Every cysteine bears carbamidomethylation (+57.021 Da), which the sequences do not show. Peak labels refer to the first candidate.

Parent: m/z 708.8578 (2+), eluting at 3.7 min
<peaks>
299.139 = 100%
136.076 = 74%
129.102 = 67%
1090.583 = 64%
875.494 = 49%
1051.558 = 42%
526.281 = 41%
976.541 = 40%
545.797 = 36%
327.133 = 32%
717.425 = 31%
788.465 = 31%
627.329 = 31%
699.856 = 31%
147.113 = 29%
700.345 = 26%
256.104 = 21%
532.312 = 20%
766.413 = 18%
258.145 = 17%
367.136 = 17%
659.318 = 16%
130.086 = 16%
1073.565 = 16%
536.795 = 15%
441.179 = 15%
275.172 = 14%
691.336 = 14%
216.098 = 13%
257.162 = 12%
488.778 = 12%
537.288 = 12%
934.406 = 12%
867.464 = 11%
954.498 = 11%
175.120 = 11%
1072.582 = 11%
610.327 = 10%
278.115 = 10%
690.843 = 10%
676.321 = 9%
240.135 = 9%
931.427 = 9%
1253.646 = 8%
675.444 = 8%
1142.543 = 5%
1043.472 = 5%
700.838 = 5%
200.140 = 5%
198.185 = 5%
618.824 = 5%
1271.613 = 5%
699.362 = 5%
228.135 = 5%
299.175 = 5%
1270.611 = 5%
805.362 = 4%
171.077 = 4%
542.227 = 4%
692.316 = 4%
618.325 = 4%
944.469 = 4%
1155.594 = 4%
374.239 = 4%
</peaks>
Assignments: y_1+ +K (147.113) | y_2+ +Q (275.172) | y_3+ +V (374.239) | y_5+ +GT (532.312) | y_7+ +GK (717.425) | y_8+ +A (788.465) | y_9+ +S (875.494) | y_10+ +T (976.541) | y_10++ (488.778) | y_11+ +N (1090.583) | y_11++ (545.797) | y_12+ +Y (1253.646) | y_12++ (627.329) | b_2+ +YY (327.133) | b_3+ +N (441.179) | b_4+ +T (542.227) | b_10+ (1043.472) | b_11+ +V (1142.543) | b_12+ +Q (1270.611) | y_1-H2O+ (129.102) | y_1-NH3+ (130.086) | y_2-H2O+ (257.162) | y_2-NH3+ (258.145) | y_11-H2O+ (1072.582) | y_11-NH3+ (1073.565) | y_11-H2O++ (536.795) | y_11-NH3++ (537.288) | y_12-H2O++ (618.325) | a_2+ (299.139) | precursor-H2O++ (699.856) | precursor-NH3++ (700.345) | int VQ-CO (200.140) | int NT (216.098) | int VQ (228.135) | int YN (278.115) | Imm-Y (136.076) | y_12-H2O++ M+1 (618.824) | b_12+ M+1 (1271.613)
Best hit: YYNTSAGKGTVQK (very high, 99%)
Formula: C62H97N17O21 | Monoisotopic mass: 1415.7045 Da | Precursor error: -2.4 ppm | Share of listed intensity explained: 74% | Protein: Uncharacterized protein (AWC38_SpisGene19911, A0A2B4RHV1) | Location: 154-166

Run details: Proteins were cut into peptides with trypsin. MS2 fragmentation method: HCD.